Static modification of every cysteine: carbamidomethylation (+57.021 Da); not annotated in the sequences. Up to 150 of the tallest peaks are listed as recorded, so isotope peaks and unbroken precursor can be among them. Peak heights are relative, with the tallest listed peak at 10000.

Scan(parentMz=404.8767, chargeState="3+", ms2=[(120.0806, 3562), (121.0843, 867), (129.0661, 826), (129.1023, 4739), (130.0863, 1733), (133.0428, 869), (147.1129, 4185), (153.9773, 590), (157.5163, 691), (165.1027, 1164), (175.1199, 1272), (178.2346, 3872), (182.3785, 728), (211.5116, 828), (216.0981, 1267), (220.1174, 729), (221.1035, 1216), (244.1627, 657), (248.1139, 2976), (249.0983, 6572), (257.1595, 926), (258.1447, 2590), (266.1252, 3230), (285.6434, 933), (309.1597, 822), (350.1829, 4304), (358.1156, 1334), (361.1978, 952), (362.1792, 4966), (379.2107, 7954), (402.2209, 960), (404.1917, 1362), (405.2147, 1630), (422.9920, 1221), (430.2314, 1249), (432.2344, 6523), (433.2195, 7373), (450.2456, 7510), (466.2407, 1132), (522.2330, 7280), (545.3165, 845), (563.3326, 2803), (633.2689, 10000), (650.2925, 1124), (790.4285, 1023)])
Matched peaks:
| m/z | ion |
|---|---|
| 129.1023 | y1-H2O |
| 130.0863 | y1-NH3 |
| 133.0428 | immonium C(cam) |
| 147.1129 | y1 |
| 216.0981 | internal-SQ |
| 248.1139 | b2-H2O |
| 249.0983 | b2-NH3 |
| 257.1595 | y2-H2O |
| 258.1447 | y2-NH3 |
| 266.1252 | b2 |
| 361.1978 | b3-H2O |
| 362.1792 | b3-NH3 |
| 379.2107 | b3 |
| 432.2344 | b4-H2O |
| 433.2195 | b4-NH3 |
| 450.2456 | b4 |
| 522.2330 | y4 |
| 545.3165 | b5-H2O |
| 563.3326 | b5 |
| 633.2689 | y5-NH3 |
| 650.2925 | y5 |
Leading candidate: QHLALQCSQK
Reliability: very high
Mods: only the fixed ones
Monoisotopic mass: 1211.6081 Da
Error: +0.1 ppm
Intensity explained: 72%
Bond coverage: 6 of 9
Neutral mass: 1211.608 Da
Residues whose order the peaks leave open: Q1-H2, C7-Q9

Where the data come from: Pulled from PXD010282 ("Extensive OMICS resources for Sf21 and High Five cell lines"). Organisms in this study: Spodoptera frugiperda and Trichoplusia ni. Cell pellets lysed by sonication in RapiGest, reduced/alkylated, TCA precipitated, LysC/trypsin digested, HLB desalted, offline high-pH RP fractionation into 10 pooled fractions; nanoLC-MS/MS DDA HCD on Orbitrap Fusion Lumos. Conditions of this sample: strain: High Five; material: cells; extract: tryptic peptides, high pH reversed-phase prefractionated; method: MaxQuant Andromeda peak list, HCD FTMS. enzyme=trypsin. Fragments with a clear isotope pattern were recalculated as singly charged ions.